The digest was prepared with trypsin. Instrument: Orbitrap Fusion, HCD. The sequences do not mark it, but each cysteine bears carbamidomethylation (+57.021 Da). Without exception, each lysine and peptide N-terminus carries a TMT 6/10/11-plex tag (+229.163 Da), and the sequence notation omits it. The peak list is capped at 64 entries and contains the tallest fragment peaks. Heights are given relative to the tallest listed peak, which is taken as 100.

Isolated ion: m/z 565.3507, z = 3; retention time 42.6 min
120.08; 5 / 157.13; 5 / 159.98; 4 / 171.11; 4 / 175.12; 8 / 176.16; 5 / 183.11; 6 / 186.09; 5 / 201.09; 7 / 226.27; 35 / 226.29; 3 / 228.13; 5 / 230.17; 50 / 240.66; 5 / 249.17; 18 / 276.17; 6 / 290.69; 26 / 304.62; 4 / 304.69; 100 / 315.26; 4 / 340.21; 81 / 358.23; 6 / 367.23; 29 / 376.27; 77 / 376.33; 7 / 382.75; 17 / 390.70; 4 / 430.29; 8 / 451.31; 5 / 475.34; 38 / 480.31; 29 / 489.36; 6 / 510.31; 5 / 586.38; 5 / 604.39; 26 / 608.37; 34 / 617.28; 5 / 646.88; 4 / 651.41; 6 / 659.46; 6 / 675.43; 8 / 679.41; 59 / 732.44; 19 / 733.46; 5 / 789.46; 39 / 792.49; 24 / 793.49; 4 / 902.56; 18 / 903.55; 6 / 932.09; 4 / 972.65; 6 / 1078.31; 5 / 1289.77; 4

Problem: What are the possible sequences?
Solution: HLQAILGGAEVK (prob. 99%)

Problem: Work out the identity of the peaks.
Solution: internal LG 171.11 | internal GGA 186.09 | internal AE 201.09 | internal LGG 228.13 | intact tag 230.17 | b2++ 240.66 | b3++ 304.69 | b4++ 340.21 | b1 367.23 | y1 376.27 | y2 475.34 | b2 480.31 | b8++ 510.31 | y3-H2O 586.38 | y3 604.39 | b3 608.37 | a4 651.41 | y4 675.43 | b4 679.41 | y5 732.44 | y6 789.46 | b5 792.49 | y7 902.56

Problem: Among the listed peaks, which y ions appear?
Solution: y1, y2, y3, y4, y5, y6 and y7.

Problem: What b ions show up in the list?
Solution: b1, b2, b3, b4, b5 and b8.

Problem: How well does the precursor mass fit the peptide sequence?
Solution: +0.6 ppm, based on a calculated m/z of 565.3504.